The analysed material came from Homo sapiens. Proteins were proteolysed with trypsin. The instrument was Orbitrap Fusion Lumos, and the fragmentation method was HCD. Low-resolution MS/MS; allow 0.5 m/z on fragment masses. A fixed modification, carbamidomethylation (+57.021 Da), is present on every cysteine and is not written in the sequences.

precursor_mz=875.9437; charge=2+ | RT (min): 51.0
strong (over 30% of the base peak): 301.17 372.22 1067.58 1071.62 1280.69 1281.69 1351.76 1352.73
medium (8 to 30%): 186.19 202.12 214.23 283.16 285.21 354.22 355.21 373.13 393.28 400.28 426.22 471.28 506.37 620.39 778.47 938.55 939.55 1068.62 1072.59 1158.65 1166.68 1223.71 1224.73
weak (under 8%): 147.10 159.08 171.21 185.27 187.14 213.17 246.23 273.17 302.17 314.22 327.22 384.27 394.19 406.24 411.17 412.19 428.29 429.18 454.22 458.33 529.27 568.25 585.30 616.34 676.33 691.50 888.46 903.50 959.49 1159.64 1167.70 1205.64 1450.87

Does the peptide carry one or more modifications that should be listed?
No.

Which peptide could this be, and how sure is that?
VSNVAGGVECSANLFVK (99%)

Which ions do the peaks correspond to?
| m/z | ion |
|---|---|
| 1280.69 | y_12 |
| 1351.76 | y_13 |
| 301.17 | b_3 |
| 372.22 | a_4 |
| 1352.73 | y_13 13C |
| 1281.69 | y_12 13C |
| 1067.58 | y_9 |
| 1223.71 | y_11 |
| 283.16 | b_3-H2O |
| 400.28 | b_4 |
| 1068.62 | y_9 13C |
| 938.55 | y_8 |
| 393.28 | y_3 |
| 1224.73 | y_11 13C |
| 778.47 | y_7 |
| 1166.68 | y_10 |
| 506.37 | y_4 |
| 471.28 | b_5 |
| 939.55 | y_8 13C |
| 620.39 | y_5 |
| 187.14 | b_2 |
| 246.23 | y_2 |
| 454.22 | b_5-NH3 |
| 147.10 | y_1 |
| 691.50 | y_6 |
| 159.08 | a_2 |
| 1450.87 | y_14 |
| 568.25 | b_7-NH3 |
| 273.17 | a_3 |
| 1167.70 | y_10 13C |
| 1205.64 | y_11-H2O |
| 676.33 | y_13²⁺ |
| 585.30 | b_7 |

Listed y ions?
y1, y2, y3, y4, y5, y6, y7, y8, y9, y10, y11, y12, y13 and y14.

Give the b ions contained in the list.
b2, b3, b4, b5 and b7.

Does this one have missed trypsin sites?
No missed cleavages.

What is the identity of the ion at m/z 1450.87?
Identity of m/z 1450.87: y_14 - the last 14 residues (VAGGVECSANLFVK), charge 1+.